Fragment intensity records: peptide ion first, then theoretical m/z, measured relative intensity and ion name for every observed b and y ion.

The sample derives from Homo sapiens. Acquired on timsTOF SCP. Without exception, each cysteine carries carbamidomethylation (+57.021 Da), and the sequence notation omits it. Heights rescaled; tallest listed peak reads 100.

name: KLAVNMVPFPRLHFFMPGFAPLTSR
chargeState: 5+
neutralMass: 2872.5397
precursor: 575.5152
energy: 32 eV
mz: [313.223, 363.199, 396.224, 476.283, 526.335, 573.336, 644.373, 657.375, 945.515]
intensity: [48.68, 81.59, 44.73, 84.23, 80.27, 78.96, 100.00, 34.20, 69.73]
ion: ["b3", "y3", "y7^2", "y4", "b5", "y5", "y6", "b6", "y9"]

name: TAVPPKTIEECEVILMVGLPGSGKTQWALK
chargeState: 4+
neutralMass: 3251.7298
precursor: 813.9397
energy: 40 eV
mz: [272.160, 331.234, 369.213, 517.313, 586.825, 613.808, 671.878, 678.329, 695.409, 721.412, 746.420, 786.932, 808.493, 843.474, 874.515, 900.016, 937.535, 1018.568, 1066.578, 1172.642, 1342.748]
intensity: [96.48, 31.57, 52.64, 31.57, 81.59, 81.59, 74.56, 100.00, 27.20, 57.91, 25.44, 32.45, 18.42, 52.64, 69.29, 18.42, 9.65, 8.77, 46.48, 50.00, 21.06]
ion: ["b3", "y3", "b4", "y4", "y11^2", "b11^2", "y13^2", "b12^2", "b7", "y14^2", "y6", "y15^2", "b8", "y16^2", "y7", "y17^2", "b9", "y9", "b10", "y11", "y13"]

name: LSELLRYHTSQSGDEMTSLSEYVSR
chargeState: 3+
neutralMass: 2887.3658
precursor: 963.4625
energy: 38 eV
mz: [443.250, 600.822, 653.325, 708.367, 740.357, 794.392, 858.913, 924.433, 938.915, 974.957]
intensity: [100.00, 32.01, 62.65, 73.34, 91.99, 49.34, 78.66, 81.35, 78.66, 77.34]
ion: ["b4", "b10^2", "y5", "b12^2", "y6", "b14^2", "b15^2", "b16^2", "y17^2", "b17^2"]

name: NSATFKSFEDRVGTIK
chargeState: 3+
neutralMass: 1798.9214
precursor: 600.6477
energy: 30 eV
mz: [260.197, 337.221, 374.167, 459.256, 517.334, 521.235, 576.306, 640.354, 649.330, 673.436, 713.888, 720.349, 764.412, 799.930, 827.415, 843.446, 883.431, 1064.573, 1151.605, 1279.700]
intensity: [30.08, 39.09, 45.12, 40.60, 43.60, 29.32, 35.33, 82.71, 48.12, 59.38, 60.16, 77.44, 55.62, 56.40, 100.00, 32.32, 8.27, 6.77, 29.32, 39.09]
ion: ["y2", "y6^2", "b4", "y8^2", "y5", "b5", "y10^2", "y11^2", "b6", "y6", "y12^2", "b13^2", "y13^2", "y14^2", "b15^2", "y15^2", "b8", "y9", "y10", "y11"]

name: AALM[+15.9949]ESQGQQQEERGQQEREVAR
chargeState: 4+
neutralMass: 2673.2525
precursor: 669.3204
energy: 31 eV
mz: [256.166, 403.201, 532.244, 630.368, 759.411, 830.373, 958.432]
intensity: [60.79, 100.00, 44.80, 7.20, 90.38, 39.99, 35.21]
ion: ["b3", "b4", "b5", "y5", "y6", "b15^2", "b17^2"]

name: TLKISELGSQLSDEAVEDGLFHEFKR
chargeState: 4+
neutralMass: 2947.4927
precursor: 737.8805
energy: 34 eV
mz: [272.179, 343.234, 358.696, 421.753, 450.282, 456.318, 465.269, 517.283, 529.298, 543.350, 574.796, 579.325, 585.840, 629.356, 639.317, 672.393, 686.870, 688.852, 716.384, 724.370, 751.391, 785.477, 788.891, 842.498, 846.405, 863.452, 889.921, 929.530, 946.463, 1010.492, 1033.558, 1057.589, 1277.627]
intensity: [44.14, 29.66, 65.53, 13.10, 20.69, 100.00, 44.14, 65.53, 70.36, 22.07, 50.34, 16.55, 71.04, 29.66, 92.43, 26.20, 55.86, 38.62, 42.75, 55.86, 37.23, 15.86, 45.51, 42.75, 31.03, 31.03, 82.08, 24.13, 41.38, 28.96, 25.51, 30.35, 6.21]
ion: ["b5^2", "b3", "y5^2", "b8^2", "y3", "b4", "b9^2", "y8^2", "b10^2", "b5", "y9^2", "y4", "b11^2", "b12^2", "y10^2", "b6", "b13^2", "y11^2", "y5", "y12^2", "b14^2", "b7", "y13^2", "b8", "y14^2", "y6", "y15^2", "b9", "y16^2", "y17^2", "y8", "b10", "y10"]

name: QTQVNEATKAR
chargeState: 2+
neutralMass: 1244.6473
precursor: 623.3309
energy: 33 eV
mz: [358.172, 475.299, 546.336, 675.378, 789.421, 888.490, 1016.548]
intensity: [100.00, 61.43, 10.85, 48.19, 61.43, 55.42, 31.32]
ion: ["b3", "y4", "y5", "y6", "y7", "y8", "y9"]

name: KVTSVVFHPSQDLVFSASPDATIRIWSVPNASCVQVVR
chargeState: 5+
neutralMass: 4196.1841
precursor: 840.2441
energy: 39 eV
mz: [329.218, 501.314, 541.803, 565.293, 600.383, 614.387, 658.343, 663.346, 719.888, 760.413, 761.456, 769.422, 847.445, 898.515, 993.041, 1032.526, 1129.578]
intensity: [38.79, 61.23, 62.06, 100.00, 50.00, 10.35, 50.00, 49.15, 37.06, 42.24, 38.79, 36.21, 19.82, 22.41, 31.88, 81.88, 19.82]
ion: ["b3", "y4", "b10^2", "y10^2", "y5", "b6", "y12^2", "b12^2", "b13^2", "y6", "b7", "b14^2", "y7", "b8", "y17^2", "y9", "y10"]

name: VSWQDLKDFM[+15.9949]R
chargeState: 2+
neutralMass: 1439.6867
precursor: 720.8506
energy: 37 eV
mz: [469.223, 584.250, 616.273, 712.345, 729.357, 825.429, 940.456, 972.479, 1068.514, 1341.626]
intensity: [60.50, 74.17, 38.72, 100.00, 20.97, 53.22, 21.78, 61.28, 29.83, 7.26]
ion: ["y3", "y4", "b5", "y5", "b6", "y6", "y7", "b8", "y8", "y10"]

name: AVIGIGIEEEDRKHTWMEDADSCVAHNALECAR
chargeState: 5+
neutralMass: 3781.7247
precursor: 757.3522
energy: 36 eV
mz: [246.156, 284.197, 341.218, 406.187, 454.302, 485.730, 511.324, 521.248, 535.229, 570.783, 624.408, 648.313, 650.798, 694.314, 719.350, 751.827, 774.412, 787.346, 824.936, 833.393, 844.859, 909.381, 970.452, 974.901, 983.496, 1041.489, 1067.941, 1105.531, 1118.464, 1140.558, 1300.589, 1322.094, 1502.647]
intensity: [14.73, 40.58, 100.00, 16.43, 13.77, 42.04, 2.42, 51.46, 32.62, 28.27, 10.14, 59.18, 15.22, 70.75, 53.37, 12.32, 13.53, 17.15, 12.08, 84.28, 19.08, 24.88, 48.07, 36.96, 2.17, 19.08, 14.98, 11.83, 26.32, 2.17, 9.18, 12.32, 12.56]
ion: ["y2", "b3", "b4", "y3", "b5", "y8^2", "b6", "y9^2", "y4", "y10^2", "b7", "y5", "y11^2", "y12^2", "y6", "y13^2", "b14^2", "y14^2", "b15^2", "y7", "y15^2", "y16^2", "y8", "y17^2", "b17^2", "y9", "y18^2", "b19^2", "y19^2", "y10", "y11", "b23^2", "y13"]